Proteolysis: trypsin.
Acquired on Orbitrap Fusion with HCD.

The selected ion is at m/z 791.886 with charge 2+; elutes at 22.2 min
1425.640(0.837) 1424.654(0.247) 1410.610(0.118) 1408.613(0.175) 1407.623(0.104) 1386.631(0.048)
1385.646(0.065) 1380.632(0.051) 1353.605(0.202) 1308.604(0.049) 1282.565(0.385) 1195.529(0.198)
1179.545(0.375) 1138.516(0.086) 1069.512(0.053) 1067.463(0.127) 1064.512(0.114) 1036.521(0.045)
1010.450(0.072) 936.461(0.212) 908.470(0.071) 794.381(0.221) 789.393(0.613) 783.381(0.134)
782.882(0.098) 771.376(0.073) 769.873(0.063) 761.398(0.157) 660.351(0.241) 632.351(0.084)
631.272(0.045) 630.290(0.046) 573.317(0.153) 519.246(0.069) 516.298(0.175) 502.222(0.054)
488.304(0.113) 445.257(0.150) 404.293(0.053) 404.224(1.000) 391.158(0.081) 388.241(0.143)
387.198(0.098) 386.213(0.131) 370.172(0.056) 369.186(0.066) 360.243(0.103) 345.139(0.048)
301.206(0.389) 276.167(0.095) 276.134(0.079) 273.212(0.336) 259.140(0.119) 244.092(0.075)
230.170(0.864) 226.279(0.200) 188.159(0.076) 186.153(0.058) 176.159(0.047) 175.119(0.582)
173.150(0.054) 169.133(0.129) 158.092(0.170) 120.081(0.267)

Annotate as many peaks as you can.
y1 +R: 175.12
y2 +T: 276.17
y3 +Q: 404.22
y4 +D: 519.25
y6 +FQ: 794.38
y8 +SE: 1010.45
y9 +G: 1067.46
y10 +A: 1138.52
y11 +G: 1195.53
y12 +S: 1282.57
b1 +[+229.1629]-A: 301.21
b2 +S: 388.24
b3 +G: 445.26
b4 +A: 516.30
b5 +G: 573.32
b6 +S: 660.35
b7 +E: 789.39
b8 +F: 936.46
b9 +Q: 1064.51
b10 +D: 1179.55
y1-NH3: 158.09
y2-NH3: 259.14
y3-H2O: 386.21
y3-NH3: 387.20
y4-NH3: 502.22
y5-NH3: 630.29
b7-H2O: 771.38
a1: 273.21
a2: 360.24
a4: 488.30
a6: 632.35
a7: 761.40
a8: 908.47
a9: 1036.52
p-H2O^2: 782.88
p-NH3^2: 783.38
int(QD): 244.09
int(FQ): 276.13
int(DQT): 345.14
int(FQD): 391.16
imm(F): 120.08
whole tag: 230.17

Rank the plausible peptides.
[+229.1629]-ASGAGSEFQDQTR - high

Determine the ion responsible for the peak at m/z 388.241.
The signal at m/z 388.241 is annotated b2: the first 2 residues (AS), charge 1+.